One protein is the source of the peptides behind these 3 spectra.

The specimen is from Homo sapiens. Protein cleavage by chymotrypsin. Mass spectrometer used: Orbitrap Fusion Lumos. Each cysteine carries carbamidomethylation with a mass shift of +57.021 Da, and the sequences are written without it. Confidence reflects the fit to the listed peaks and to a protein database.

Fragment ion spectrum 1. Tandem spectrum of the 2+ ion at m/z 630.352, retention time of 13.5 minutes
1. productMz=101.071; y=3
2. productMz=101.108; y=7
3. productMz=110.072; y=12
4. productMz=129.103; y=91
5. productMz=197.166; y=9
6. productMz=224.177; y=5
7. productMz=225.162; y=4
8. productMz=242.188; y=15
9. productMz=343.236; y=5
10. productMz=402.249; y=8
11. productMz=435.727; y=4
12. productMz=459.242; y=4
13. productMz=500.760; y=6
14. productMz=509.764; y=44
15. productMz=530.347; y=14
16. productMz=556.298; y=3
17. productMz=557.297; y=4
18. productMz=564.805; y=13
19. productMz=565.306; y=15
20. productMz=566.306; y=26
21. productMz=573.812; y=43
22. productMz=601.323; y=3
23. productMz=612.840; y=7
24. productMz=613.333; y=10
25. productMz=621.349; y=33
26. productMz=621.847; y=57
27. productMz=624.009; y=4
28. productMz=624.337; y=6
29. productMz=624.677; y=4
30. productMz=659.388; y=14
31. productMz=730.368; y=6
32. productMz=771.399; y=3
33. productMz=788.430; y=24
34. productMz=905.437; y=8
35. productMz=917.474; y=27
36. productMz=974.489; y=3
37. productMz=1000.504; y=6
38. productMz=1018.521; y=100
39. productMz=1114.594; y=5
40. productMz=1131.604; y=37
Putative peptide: KLTEEEKNRL (prob. 99%)
Fragment assignments: 402.249 y3 | 530.347 y4 | 659.388 y5 | 788.430 y6 | 917.474 y7 | 459.242 y7++ | 1018.521 y8 | 509.764 y8++ | 1131.604 y9 | 566.306 y9++ | 242.188 b2 | 343.236 b3 | 601.323 b5 | 730.368 b6 | 564.805 b9++ | 771.399 y6-NH3 | 1000.504 y8-H2O | 500.760 y8-H2O++ | 557.297 y9-H2O++ | 224.177 b2-H2O | 225.162 b2-NH3 | 556.298 b9-NH3++ | 101.108 a1 | 621.349 prec-H2O++ | 621.847 prec-NH3++ | 565.306 b9++ iso1

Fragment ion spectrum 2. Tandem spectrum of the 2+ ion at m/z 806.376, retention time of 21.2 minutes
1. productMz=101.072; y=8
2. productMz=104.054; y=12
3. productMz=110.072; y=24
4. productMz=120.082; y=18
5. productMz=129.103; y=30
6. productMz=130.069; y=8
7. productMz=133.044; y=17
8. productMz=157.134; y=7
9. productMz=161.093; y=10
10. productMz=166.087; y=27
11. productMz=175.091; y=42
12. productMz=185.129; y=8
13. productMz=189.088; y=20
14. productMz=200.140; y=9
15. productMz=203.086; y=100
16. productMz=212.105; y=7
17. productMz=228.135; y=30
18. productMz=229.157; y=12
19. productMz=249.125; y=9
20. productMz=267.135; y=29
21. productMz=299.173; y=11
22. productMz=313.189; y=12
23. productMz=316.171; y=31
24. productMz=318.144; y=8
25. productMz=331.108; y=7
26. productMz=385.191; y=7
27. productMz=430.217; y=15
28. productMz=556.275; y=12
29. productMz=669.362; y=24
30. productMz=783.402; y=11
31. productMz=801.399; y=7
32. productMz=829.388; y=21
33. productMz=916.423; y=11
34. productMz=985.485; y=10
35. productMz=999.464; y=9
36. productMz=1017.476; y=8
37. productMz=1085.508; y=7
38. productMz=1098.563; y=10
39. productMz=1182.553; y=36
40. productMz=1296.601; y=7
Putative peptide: MAINPSKENLCSTF (prob. 99%)
Fragment assignments: 166.087 y1 | 267.135 y2 | 1085.508 y9 | 1182.553 y10 | 1296.601 y11 | 203.086 b2 | 316.171 b3 | 430.217 b4 | 985.485 b9 | 1098.563 b10 | 249.125 y2-H2O | 175.091 a2 | 157.134 int. AI-CO | 161.093 int. ST-CO | 185.129 int. AI | 189.088 int. ST | 200.140 int. IN-CO | 212.105 int. NP | 228.135 int. IN | 299.173 int. AIN | 313.189 int. PSK | 556.275 int. PSKEN | 669.362 int. PSKENL | 104.054 immonium M | 120.082 immonium F | 133.044 immonium C(cam)

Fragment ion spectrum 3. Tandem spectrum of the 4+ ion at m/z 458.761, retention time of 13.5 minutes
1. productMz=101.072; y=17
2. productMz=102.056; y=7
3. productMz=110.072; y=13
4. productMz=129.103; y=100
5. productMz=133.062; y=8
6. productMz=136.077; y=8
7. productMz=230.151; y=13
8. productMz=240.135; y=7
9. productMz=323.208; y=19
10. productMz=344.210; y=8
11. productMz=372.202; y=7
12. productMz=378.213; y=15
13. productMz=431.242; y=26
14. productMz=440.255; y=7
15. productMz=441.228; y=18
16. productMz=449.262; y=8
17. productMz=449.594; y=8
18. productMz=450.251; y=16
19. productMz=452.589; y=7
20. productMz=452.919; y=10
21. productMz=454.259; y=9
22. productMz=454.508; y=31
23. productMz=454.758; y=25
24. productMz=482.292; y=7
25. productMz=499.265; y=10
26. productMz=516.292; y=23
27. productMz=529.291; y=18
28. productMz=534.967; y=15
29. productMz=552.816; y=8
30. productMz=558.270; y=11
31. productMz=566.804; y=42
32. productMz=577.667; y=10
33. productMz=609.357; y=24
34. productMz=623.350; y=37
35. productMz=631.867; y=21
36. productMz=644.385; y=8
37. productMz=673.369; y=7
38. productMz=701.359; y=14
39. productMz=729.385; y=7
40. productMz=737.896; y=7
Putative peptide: TKKTKLTEEEKNRLN (prob. 99%)
Fragment assignments: 133.062 y1 | 516.292 y4 | 644.385 y5 | 737.896 y12++ | 534.967 y13+++ | 577.667 y14+++ | 230.151 b2 | 499.265 y4-NH3 | 378.213 y6-H2O++ | 558.270 y9-NH3++ | 729.385 y12-NH3++ | 454.259 prec-H2O++++ | 454.508 prec-NH3++++ | 102.056 immonium E | 454.758 prec-NH3++++ iso1

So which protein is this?
Alpha-S2-casein (CSN1S2, P02663, Bos taurus).

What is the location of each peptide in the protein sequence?
MAINPSKENLCSTF (41-54), TKKTKLTEEEKNRLN (163-177), KLTEEEKNRL (167-176).

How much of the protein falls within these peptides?
Coverage = 29/222 residues = 13%.